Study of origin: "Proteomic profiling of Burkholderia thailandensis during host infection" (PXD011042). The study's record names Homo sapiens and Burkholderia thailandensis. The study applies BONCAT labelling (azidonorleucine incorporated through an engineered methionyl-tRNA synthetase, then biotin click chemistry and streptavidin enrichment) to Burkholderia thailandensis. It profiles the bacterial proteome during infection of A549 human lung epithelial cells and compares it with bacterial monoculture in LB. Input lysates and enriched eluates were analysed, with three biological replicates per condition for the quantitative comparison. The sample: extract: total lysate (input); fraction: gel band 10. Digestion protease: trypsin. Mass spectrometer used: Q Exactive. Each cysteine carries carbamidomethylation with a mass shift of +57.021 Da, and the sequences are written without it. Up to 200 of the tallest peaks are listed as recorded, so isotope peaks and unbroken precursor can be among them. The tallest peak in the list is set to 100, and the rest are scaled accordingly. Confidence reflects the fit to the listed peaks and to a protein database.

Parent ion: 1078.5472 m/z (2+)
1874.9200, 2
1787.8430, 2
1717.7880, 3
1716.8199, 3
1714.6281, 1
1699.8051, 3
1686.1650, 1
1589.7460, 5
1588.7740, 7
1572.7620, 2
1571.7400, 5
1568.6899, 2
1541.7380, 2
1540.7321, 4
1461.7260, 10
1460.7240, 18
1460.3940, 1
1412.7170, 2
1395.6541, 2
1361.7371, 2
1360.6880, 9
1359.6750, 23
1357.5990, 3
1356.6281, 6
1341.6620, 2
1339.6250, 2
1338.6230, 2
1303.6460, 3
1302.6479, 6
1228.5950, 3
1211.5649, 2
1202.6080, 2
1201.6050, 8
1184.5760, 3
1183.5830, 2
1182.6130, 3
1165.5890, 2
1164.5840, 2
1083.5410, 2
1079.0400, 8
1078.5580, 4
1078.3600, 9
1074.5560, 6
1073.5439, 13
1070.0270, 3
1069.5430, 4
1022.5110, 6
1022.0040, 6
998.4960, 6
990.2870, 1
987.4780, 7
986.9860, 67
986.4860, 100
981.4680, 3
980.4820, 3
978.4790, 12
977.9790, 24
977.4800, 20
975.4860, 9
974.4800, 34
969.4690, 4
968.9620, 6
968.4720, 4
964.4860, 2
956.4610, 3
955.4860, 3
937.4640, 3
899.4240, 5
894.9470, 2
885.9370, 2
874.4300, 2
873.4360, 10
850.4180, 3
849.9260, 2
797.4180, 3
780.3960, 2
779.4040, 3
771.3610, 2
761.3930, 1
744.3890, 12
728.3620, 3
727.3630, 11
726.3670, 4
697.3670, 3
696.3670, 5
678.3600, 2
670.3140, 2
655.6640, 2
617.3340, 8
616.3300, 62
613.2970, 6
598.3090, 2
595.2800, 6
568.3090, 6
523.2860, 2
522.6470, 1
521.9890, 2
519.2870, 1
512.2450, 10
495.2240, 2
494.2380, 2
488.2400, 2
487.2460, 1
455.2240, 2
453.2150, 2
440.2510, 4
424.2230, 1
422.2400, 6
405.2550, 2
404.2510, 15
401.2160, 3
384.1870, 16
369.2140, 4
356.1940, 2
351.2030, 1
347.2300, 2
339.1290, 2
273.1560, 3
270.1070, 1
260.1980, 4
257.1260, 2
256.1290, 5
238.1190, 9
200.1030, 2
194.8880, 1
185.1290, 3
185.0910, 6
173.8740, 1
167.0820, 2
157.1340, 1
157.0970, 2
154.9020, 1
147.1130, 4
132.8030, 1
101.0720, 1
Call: LAPSAQQTGTQVTEQPDGSLK
Probability correct: 99%
Lower-ranked matches: -
Mass error: +1.9 ppm; Bonds covered: 19 of 20; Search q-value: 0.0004; Species: Burkholderia thailandensis; Precursor neutral mass: 2155.080 Da; Order taken from the database: P16-D17
Ions assigned:
101.0720: immonium Q
147.1130: y1
157.0970: PS-CO internal
157.1340: a2
167.0820: PS-H2O internal
185.0910: PS internal
185.1290: b2
200.1030: AQ internal
238.1190: APS-H2O internal
256.1290: APS internal
257.1260: QQ internal
260.1980: y2
270.1070: PDG internal
347.2300: y3
351.2030: b4-H2O
369.2140: b4
384.1870: PSAQ internal
404.2510: y4
405.2550: y4 isotope
422.2400: b5-H2O
440.2510: b5
512.2450: PSAQQ internal
568.3090: b6
613.2970: PSAQQT internal
616.3300: y6
617.3340: y6 isotope
678.3600: b7-H2O
696.3670: b7
697.3670: b7 isotope
727.3630: y7-NH3
728.3620: y7-NH3 isotope
744.3890: y7
779.4040: b8-H2O
780.3960: b8-NH3
797.4180: b8
849.9260: y16-H2O++
850.4180: y16-NH3++
873.4360: y8
885.9370: y17-NH3++
937.4640: b10-H2O
955.4860: b10
956.4610: y9-H2O
974.4800: y9
975.4860: y9 isotope
977.4800: y19-H2O++
977.9790: y19-H2O++ isotope
978.4790: y19-H2O++ 2nd isotope
986.4860: y19++
986.9860: y19++ isotope
1022.0040: y20++
1022.5110: y20++ isotope
1069.5430: p-H2O++
1070.0270: p-NH3++
1073.5439: y10
1074.5560: y10 isotope
1083.5410: b11
1165.5890: b12-NH3
1182.6130: b12
1183.5830: y11-H2O
1184.5760: y11-NH3
1201.6050: y11
1202.6080: y11 isotope
1302.6479: y12
1303.6460: y12 isotope
1341.6620: y13-H2O
1359.6750: y13
1360.6880: y13 isotope
1412.7170: b14
1460.7240: y14
1461.7260: y14 isotope
1571.7400: y15-NH3
1588.7740: y15
1699.8051: y16-NH3
1874.9200: y18